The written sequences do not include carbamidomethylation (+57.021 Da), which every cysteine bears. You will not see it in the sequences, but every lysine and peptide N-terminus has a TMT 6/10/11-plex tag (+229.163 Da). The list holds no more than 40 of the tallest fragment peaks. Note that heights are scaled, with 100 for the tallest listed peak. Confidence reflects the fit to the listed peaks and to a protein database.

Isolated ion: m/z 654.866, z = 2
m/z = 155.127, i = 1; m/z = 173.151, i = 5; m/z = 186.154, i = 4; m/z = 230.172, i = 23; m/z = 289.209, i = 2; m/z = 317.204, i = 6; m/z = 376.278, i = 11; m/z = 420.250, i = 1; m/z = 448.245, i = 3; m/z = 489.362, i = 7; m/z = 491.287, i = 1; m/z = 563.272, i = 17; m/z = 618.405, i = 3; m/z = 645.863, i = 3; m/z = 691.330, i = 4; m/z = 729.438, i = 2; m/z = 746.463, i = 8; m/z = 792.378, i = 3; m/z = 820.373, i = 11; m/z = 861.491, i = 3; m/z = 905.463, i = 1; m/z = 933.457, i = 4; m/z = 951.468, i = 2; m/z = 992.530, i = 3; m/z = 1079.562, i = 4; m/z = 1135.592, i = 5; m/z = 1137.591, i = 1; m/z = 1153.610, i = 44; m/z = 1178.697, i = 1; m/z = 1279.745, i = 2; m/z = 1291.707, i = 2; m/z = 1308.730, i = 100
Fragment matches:
| m/z | ion |
|---|---|
| 376.28 | y1+ +K |
| 489.36 | y2+ +I |
| 618.41 | y3+ +E |
| 746.46 | y4+ +Q |
| 861.49 | y5+ +D |
| 992.53 | y6+ +M |
| 317.20 | b1+ +S |
| 448.25 | b2+ +M |
| 563.27 | b3+ +D |
| 691.33 | b4+ +Q |
| 820.37 | b5+ +E |
| 933.46 | b6+ +I |
| 729.44 | y4-NH3+ |
| 289.21 | a1+ |
| 420.25 | a2+ |
| 792.38 | a5+ |
| 905.46 | a6+ |
| 645.86 | parent-H2O++ |
| 1308.73 | parent+ |
| 230.17 | intact tag |
Possible peptides:
1) SMDQEIK (very strong)
Formula: C50[13C]8H99N11[15N]2O18S
Theoretical neutral mass: 1307.7161 Da
Cleavages seen: 6 of 6
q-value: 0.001
Source protein: Succinate dehydrogenase flavoprotein subunit (sdhA, Q0K8F9)
Position in protein: 297-303
Order not shown by the fragments: none

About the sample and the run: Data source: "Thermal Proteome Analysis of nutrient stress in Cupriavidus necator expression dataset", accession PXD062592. Source organism: Cupriavidus necator H16. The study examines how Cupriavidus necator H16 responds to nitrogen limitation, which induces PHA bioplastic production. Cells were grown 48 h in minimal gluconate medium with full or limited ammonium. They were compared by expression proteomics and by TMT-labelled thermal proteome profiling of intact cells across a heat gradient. Recorded for this sample: strain: H16; material: cells. The peptides result from digestion with trypsin. Acquisition instrument: Q Exactive. Fragment peaks have been charge-reduced to 1+ wherever their charge could be determined.